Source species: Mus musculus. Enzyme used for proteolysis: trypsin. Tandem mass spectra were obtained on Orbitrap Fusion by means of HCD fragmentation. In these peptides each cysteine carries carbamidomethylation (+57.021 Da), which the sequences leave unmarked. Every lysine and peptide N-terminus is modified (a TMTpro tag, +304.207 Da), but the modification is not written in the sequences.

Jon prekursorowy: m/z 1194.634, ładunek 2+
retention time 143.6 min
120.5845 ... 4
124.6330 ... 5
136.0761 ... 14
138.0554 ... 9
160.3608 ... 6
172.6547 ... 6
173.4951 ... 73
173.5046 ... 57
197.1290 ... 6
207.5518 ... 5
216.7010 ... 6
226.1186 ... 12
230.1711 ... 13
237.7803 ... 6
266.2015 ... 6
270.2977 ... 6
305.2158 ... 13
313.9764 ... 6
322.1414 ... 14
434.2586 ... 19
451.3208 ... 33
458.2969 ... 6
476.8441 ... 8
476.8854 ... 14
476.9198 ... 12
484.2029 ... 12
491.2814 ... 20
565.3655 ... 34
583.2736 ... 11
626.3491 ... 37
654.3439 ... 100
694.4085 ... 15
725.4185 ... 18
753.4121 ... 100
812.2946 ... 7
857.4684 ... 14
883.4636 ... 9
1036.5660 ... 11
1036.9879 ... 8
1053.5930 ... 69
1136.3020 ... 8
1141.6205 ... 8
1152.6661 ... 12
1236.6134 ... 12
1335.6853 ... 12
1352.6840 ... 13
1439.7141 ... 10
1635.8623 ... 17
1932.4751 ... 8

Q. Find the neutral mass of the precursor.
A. 2387.253 Da, the result of (m/z minus 1.00728) times 2.

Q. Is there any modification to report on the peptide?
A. No, none.

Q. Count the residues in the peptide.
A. The peptide has 15 residues.

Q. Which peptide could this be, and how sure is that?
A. EGYVPQEEVPVYENK [confident]

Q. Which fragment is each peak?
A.
- imm(Y), 136.0761
- int VP, 197.1290
- int PQ, 226.1186
- tag ion, 305.2158
- b1, 434.2586
- y1, 451.3208
- int PQEE, 484.2029
- b2, 491.2814
- y2, 565.3655
- int PQEEV, 583.2736
- a3, 626.3491
- b3, 654.3439
- y3, 694.4085
- a4, 725.4185
- b4, 753.4121
- y4, 857.4684
- y6-NH3, 1036.5660
- y6, 1053.5930
- y7, 1152.6661
- b8, 1236.6134
- b9, 1335.6853
- y11, 1635.8623

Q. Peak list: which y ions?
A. y1, y2, y3, y4, y6, y7 and y11.

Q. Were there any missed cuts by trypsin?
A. No missed sites.

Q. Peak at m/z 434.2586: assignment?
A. m/z 434.2586 is assigned as b1, that is, the first residue (E), charge 1+.

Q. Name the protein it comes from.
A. Partner of Y14 and mago (Pym1, Q8CHP5), residues 34 to 48.